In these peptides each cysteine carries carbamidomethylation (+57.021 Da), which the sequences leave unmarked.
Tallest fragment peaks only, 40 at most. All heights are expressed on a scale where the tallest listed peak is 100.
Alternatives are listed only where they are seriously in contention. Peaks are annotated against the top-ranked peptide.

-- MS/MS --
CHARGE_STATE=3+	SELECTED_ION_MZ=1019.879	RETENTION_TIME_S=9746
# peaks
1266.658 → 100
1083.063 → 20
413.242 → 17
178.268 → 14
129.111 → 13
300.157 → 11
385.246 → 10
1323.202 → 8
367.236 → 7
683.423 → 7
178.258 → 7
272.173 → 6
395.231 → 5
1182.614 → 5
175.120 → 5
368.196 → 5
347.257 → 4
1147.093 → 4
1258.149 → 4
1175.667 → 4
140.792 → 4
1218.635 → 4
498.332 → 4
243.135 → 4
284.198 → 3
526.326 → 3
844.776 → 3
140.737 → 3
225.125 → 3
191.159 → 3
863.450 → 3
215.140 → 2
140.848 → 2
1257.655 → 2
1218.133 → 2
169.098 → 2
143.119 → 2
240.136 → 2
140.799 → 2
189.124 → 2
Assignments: 169.098 int. PA, 175.120 y1, 215.140 a2, 225.125 b2-18, 240.136 int. PAA, 243.135 b2, 272.173 y2, 284.198 int. LGL, 300.157 b3, 368.196 int. PAAQ, 385.246 a4, 395.231 b4-18, 413.242 b4, 498.332 a5, 526.326 b5, 683.423 y6, 1083.063 y22^2, 1147.093 y23^2, 1182.614 y24^2, 1218.133 y25^2, 1218.635 y25^2+i, 1257.655 y12, 1258.149 y26-17^2, 1266.658 y26^2, 1323.202 y27^2
Suggested sequence: ELGLIPAAQPAAAERPSAGPSGFADLLGQPR - 90%
Modified residues: none; Monoisotopic mass: 3056.6043 Da; Bonds covered: 12 of 30; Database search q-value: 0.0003; Taxon: Rhizobium etli; Observed mass: 3056.615 Da; Order taken from the database: E1-L2, P10-G19, P20-D25, L26-Q29

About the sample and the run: Taxon: Rhizobium etli CFN 42. Recorded for this sample: strain: CFN42; material: bacteroids from root nodules; setting: symbiosis with Phaseolus vulgaris; time: 18 days post-inoculation. Digestion of the proteins employed trypsin. MS2 spectra: HCD, acquired on LTQ.